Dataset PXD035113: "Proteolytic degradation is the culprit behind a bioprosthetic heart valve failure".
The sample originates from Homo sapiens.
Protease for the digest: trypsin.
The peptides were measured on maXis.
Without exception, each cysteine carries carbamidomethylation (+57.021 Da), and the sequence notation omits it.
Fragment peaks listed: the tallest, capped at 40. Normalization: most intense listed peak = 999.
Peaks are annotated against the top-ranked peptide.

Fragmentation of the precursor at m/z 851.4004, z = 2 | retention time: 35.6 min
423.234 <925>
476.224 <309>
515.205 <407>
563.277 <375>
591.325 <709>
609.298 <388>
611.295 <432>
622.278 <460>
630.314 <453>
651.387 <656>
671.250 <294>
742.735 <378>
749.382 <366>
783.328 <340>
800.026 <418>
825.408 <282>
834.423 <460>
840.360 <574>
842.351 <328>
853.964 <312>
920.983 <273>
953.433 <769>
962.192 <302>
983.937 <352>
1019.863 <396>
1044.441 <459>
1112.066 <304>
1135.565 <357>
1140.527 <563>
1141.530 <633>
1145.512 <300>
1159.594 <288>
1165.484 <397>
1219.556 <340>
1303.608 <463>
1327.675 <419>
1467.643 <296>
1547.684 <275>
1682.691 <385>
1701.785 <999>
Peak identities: nothing assigned
Best hit: none found
Observed mass: 1700.786 Da